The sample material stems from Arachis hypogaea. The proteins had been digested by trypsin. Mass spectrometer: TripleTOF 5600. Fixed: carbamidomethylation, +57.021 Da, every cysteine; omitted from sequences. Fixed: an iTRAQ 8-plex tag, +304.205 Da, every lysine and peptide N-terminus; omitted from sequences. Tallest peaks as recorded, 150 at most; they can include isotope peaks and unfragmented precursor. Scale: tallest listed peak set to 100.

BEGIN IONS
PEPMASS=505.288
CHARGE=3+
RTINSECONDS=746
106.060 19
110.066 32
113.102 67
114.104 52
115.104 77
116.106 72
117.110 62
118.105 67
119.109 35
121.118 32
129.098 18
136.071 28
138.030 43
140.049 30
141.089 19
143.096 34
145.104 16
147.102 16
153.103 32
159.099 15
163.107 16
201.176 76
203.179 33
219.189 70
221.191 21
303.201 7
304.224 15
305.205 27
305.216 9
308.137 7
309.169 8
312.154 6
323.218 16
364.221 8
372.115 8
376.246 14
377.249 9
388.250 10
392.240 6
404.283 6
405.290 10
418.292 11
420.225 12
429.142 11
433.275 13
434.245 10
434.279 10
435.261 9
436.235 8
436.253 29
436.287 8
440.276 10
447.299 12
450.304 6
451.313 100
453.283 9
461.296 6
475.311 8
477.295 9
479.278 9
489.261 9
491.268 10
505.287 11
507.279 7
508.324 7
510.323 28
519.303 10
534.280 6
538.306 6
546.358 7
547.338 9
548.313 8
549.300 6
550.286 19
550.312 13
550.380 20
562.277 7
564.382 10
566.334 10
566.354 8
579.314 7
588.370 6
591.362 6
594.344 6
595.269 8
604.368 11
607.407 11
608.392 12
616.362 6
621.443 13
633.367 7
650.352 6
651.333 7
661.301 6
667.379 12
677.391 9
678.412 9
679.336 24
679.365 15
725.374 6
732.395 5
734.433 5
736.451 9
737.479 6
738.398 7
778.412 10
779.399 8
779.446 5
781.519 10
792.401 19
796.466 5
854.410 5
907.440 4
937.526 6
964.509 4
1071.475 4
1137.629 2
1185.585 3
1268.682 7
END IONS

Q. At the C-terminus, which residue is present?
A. Lysine, symbol K.

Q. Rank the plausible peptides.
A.
1) MNEVEGVK - secure, 99%

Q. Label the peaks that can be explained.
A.
y1 451.313
tag reporter 115.104
tag reporter 116.106
tag reporter 113.102
tag reporter 118.105
tag reporter 117.110
tag reporter 114.104
tag reporter 119.109
tag reporter 121.118
b1 436.253
b3 679.336
y2 550.380
b2 550.286
precursor^3+ 505.287
y3 607.407
b4 778.412
y4 736.451
a3 651.333
b5 907.440

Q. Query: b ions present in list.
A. b1, b2, b3, b4 and b5.

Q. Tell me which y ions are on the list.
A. y1, y2, y3 and y4.

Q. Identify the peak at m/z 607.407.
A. Peak at m/z 607.407, assigned y3: the last 3 residues (GVK), charge 1+.